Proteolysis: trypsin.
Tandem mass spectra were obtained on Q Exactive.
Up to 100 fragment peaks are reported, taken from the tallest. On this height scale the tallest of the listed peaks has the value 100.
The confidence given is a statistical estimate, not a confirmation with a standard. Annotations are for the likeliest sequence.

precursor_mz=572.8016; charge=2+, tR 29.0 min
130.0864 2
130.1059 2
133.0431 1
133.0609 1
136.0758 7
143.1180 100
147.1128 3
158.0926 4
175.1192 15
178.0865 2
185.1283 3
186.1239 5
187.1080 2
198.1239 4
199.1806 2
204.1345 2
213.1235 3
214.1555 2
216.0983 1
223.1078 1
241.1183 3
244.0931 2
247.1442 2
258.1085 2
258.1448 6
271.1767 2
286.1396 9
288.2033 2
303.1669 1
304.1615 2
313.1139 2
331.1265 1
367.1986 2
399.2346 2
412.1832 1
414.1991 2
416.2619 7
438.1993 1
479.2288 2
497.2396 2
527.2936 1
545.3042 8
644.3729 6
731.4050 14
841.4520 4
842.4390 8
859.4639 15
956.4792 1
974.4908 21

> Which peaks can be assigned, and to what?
{"143.1180": "a1", "158.0926": "y1-NH3", "175.1192": "y1", "187.1080": "internal SV", "216.0983": "internal QS", "244.0931": "internal DQ", "258.1085": "internal EQ", "258.1448": "a2", "271.1767": "y2-NH3", "286.1396": "b2", "288.2033": "y2", "313.1139": "internal DQS-H2O", "331.1265": "internal DQS", "399.2346": "y3-NH3", "414.1991": "b3", "416.2619": "y3", "527.2936": "y4-H2O", "545.3042": "y4", "644.3729": "y5", "731.4050": "y6", "841.4520": "y7-H2O", "842.4390": "y7-NH3", "859.4639": "y7", "956.4792": "y8-H2O", "974.4908": "y8"}

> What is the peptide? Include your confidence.
  [Carbamidomethyl]-IDQSVEQLR (probable)

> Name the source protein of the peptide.
Apolipoprotein A-IV (APOA4, F6RZ27), residues 215 to 223.